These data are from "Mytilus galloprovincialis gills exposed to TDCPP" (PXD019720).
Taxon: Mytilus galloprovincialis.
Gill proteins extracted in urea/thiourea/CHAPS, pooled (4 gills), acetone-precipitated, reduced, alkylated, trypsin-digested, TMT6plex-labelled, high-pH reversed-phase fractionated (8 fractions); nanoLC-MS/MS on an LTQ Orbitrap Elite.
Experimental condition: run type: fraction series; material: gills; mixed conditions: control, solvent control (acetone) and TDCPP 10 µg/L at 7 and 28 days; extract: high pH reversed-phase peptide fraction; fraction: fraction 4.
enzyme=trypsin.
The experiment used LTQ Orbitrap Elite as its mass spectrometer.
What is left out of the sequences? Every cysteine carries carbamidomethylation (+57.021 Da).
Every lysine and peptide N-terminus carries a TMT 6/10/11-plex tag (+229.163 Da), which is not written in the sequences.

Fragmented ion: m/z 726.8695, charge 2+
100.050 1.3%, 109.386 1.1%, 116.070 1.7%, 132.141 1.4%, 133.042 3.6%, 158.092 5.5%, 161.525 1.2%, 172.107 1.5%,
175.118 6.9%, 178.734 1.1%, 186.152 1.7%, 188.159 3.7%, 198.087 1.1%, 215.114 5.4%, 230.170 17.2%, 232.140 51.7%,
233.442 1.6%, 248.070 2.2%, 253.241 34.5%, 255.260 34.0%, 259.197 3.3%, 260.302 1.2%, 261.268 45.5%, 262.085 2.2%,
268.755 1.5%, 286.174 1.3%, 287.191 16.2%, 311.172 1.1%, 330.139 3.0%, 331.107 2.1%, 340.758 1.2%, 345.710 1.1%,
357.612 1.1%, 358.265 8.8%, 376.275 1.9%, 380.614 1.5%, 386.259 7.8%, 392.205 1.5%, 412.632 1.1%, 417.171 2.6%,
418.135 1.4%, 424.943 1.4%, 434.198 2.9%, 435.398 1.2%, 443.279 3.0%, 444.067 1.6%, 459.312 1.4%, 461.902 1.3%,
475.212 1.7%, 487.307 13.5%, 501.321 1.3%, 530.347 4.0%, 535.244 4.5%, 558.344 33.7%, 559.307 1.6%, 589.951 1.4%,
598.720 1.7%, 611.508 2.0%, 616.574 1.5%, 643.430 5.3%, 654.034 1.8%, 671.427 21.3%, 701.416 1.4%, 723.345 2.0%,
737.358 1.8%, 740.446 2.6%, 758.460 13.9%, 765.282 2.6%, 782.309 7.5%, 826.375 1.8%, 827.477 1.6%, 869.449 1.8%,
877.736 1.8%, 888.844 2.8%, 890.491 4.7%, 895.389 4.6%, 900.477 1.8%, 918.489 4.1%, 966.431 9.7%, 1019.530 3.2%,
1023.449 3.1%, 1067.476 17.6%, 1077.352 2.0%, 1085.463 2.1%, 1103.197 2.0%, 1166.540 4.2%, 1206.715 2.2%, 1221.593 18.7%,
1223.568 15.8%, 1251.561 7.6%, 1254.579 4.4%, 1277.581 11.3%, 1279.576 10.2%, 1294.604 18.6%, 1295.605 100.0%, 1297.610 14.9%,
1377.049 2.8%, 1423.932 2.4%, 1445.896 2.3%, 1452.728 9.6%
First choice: GVTAISCTSDGR
Confidence in the match: high, 99%
Mods: only the fixed ones
Molecular formula: C55[13C]4H102N17[15N]O22S
Calculated mass: 1451.7241 Da
Mass error: +0.2 ppm
Bonds covered: 10 of 11
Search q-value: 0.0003
Measured neutral mass: 1451.724 Da
Fragment annotation: 133.042 Imm-C(cam) | 158.092 y1-NH3 | 175.118 y1 | 215.114 y2-NH3 | 230.170 intact tag | 232.140 y2 | 259.197 a1 | 286.174 int(TAI) | 287.191 b1 | 330.139 y3-NH3 | 358.265 a2 | 386.259 b2 | 417.171 y4-NH3 | 434.198 y4 | 459.312 a3 | 487.307 b3 | 530.347 a4 | 535.244 y5 | 558.344 b4 | 643.430 a5 | 671.427 b5 | 740.446 b6-H2O | 758.460 b6 | 765.282 y7-NH3 | 782.309 y7 | 890.491 a7 | 895.389 y8 | 900.477 b7-H2O | 918.489 b7 | 966.431 y9 | 1019.530 b8 | 1067.476 y10 | 1166.540 y11 | 1221.593 b10 | 1452.728 prec